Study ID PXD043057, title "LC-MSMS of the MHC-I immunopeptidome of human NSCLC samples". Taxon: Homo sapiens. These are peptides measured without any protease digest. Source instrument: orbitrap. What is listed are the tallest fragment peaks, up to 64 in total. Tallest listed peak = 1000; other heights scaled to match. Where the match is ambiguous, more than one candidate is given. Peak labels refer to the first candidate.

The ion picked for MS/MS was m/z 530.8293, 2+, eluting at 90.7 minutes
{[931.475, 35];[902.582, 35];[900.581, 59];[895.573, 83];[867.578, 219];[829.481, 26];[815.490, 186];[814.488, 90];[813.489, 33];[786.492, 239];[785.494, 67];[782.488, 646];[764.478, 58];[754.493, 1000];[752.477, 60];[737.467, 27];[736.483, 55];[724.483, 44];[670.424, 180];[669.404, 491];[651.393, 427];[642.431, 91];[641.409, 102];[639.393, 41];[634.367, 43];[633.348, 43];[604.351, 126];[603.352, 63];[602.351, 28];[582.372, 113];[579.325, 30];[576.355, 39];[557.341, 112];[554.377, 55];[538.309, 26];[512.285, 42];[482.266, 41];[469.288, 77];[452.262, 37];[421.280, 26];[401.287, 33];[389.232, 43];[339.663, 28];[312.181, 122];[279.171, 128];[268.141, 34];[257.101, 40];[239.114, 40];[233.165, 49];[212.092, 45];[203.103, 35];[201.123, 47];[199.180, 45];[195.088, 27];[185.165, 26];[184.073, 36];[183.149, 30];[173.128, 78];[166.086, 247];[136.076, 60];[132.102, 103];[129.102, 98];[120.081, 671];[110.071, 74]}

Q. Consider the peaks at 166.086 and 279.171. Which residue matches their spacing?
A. Between the peaks lies a gap of 113.085, matching leucine or isoleucine (L/I), for which the residue mass is 113.084.

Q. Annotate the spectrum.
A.
- y1, 166.09
- y2, 279.17
- b4, 469.29
- b5, 582.37
- b6, 669.40
- b7, 782.49
- b8, 895.57
- b2-NH3, 268.14
- b4-NH3, 452.26
- b6-H2O, 651.39
- b7-H2O, 764.48
- a5, 554.38
- a6, 641.41
- a7, 754.49
- a8, 867.58
- internal LS-CO, 173.13
- internal LS, 201.12
- Imm-F, 120.08

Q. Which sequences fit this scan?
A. QRALLSLLF
Est. probability: 0.99
Other possibilities: none

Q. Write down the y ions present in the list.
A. y1 and y2.

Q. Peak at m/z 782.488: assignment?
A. Ion b7 is the peak at m/z 782.488: the first 7 residues (QRALLSL), charge 1+.

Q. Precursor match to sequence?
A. Using the theoretical m/z of 530.8293, one obtains an error of 0.0 ppm.

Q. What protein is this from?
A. DNA polymerase kappa (POLK, Q9UBT6), residues 379 to 387.